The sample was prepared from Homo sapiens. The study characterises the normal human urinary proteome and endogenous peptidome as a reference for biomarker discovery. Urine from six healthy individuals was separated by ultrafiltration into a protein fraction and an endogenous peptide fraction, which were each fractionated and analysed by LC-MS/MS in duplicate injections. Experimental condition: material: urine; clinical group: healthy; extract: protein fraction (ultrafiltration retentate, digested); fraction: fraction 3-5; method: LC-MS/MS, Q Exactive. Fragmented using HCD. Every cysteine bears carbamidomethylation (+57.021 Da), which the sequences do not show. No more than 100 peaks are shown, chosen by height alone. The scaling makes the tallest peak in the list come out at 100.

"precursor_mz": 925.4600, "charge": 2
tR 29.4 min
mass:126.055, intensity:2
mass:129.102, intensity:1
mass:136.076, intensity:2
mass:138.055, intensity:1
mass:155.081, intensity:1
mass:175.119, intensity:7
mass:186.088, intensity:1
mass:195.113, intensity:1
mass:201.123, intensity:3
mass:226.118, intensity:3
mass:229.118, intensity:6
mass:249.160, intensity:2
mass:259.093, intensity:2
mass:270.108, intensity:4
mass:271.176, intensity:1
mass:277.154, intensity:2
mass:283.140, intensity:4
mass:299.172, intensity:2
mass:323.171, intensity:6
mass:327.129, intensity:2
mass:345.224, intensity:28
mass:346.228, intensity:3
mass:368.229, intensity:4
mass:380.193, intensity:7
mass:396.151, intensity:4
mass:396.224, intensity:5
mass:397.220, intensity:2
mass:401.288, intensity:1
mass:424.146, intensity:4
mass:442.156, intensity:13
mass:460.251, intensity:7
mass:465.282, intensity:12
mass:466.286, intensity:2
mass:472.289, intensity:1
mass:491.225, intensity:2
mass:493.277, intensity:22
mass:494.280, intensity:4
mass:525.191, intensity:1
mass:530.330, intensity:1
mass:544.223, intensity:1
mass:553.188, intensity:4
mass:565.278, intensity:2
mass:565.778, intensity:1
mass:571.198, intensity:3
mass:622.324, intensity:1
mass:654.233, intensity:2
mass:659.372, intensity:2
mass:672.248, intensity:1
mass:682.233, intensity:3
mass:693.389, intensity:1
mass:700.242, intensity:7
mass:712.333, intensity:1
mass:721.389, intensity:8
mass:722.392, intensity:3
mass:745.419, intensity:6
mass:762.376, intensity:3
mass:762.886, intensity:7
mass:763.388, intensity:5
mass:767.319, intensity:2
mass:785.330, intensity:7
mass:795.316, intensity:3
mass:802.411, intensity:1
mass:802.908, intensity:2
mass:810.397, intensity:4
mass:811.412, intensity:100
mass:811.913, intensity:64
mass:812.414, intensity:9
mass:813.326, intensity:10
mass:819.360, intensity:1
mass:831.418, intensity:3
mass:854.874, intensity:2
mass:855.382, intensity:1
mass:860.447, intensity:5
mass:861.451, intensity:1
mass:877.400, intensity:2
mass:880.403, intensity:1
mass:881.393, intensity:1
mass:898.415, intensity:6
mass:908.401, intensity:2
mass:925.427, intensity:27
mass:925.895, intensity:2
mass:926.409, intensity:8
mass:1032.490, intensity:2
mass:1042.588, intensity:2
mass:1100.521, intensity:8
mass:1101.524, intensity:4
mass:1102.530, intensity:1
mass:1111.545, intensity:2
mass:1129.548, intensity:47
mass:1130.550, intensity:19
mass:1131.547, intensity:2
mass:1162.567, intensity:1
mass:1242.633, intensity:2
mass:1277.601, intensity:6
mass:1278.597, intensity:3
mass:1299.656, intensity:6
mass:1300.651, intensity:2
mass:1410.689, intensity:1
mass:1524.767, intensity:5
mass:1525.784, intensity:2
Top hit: VEPPQGIPGDDTALN(deam)GIR [high, 90%]
PTMs: deamidation on N15 | Precursor error: -8.8 ppm | Intensity explained: 69% | Protein: Vitelline membrane outer layer protein 1 homolog (VMO1, Q7Z5L0) | Protein positions: 66-83 | Measured neutral mass: 1848.905 Da
Peak labels: int. PG at 155.08; y1 at 175.12; int. QG at 186.09; int. PP at 195.11; a2 at 201.12; int. PQ at 226.12; b2 at 229.12; int. PGD at 270.11; y2-NH3 at 271.18; int. PQG at 283.14; int. QGI at 299.17; int. PPQ at 323.17; y3 at 345.22; y3 isotope at 346.23; int. PPQG at 380.19; int. PQGI at 396.22; y4 at 460.25; int. PPQGI at 493.28; int. PPQGI isotope at 494.28; y11++ at 565.28; y11++ isotope at 565.78; a7 at 693.39; b7 at 721.39; b7 isotope at 722.39; y7 at 745.42; y15++ at 762.89; y15++ isotope at 763.39; y16-H2O++ at 802.41; y16-H2O++ isotope at 802.91; y16++ at 811.41; y16++ isotope at 811.91; y16++ 2nd isotope at 812.41; y8 at 860.45; y8 isotope at 861.45; y10 at 1032.49; y11-H2O at 1111.55; y11 at 1129.55; y11 isotope at 1130.55; y11 2nd isotope at 1131.55; y12 at 1242.63; b13 at 1277.60; b13 isotope at 1278.60; y13 at 1299.66; y13 isotope at 1300.65; y14-NH3 at 1410.69; y15 at 1524.77